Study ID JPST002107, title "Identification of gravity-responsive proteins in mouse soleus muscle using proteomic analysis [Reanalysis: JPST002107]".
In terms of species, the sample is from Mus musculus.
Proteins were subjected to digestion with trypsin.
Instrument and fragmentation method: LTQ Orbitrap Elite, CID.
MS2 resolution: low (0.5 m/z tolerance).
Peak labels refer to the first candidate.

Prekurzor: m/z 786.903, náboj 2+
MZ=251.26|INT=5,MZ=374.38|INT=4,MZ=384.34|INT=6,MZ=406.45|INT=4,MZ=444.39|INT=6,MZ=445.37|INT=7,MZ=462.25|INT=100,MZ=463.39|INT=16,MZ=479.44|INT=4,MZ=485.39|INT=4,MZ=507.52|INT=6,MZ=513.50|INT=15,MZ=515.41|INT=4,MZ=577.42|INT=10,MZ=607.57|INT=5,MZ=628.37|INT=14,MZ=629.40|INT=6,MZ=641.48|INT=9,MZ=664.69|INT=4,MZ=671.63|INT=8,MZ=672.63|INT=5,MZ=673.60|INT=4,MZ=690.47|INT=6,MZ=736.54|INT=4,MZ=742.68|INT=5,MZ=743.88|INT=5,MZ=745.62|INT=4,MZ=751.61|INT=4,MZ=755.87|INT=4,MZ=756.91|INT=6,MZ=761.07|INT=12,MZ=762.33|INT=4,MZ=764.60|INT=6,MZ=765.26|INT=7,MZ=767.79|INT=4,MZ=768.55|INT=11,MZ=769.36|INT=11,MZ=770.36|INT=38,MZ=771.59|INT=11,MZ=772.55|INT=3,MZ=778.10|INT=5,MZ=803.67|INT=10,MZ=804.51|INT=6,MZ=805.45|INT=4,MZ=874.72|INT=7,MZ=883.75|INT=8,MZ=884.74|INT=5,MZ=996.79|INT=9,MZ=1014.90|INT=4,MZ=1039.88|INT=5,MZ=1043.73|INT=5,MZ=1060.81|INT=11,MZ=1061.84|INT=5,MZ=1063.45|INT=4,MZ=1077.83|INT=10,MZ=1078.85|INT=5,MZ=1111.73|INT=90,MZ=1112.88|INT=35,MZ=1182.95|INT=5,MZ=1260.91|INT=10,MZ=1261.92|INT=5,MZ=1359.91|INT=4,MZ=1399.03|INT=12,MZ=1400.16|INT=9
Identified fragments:
m/z 462.25: y4
m/z 577.42: y5
m/z 690.47: y6
m/z 803.67: y7
m/z 1060.81: y9
m/z 1260.91: y11
m/z 1359.91: y12
m/z 384.34: b3
m/z 513.50: b4
m/z 641.48: b5
m/z 770.36: b6
m/z 883.75: b7
m/z 996.79: b8
m/z 1111.73: b9
m/z 1182.95: b10
m/z 1399.03: b12
m/z 374.38: y3-NH3
m/z 444.39: y4-H2O
m/z 445.37: y4-NH3
m/z 1043.73: y9-NH3
m/z 485.39: a4
m/z 742.68: a6
m/z 778.10: prec-H2O++
m/z 463.39: y4 13C
m/z 804.51: y7 13C
m/z 884.74: b7 13C
m/z 1061.84: y9 13C
m/z 1112.88: b9 13C
m/z 1261.92: y11 13C
m/z 1400.16: b12 13C
Likeliest peptide: (+57.02)-RVAEQELLDASER [leaning]
Neutral mass: 1571.791 Da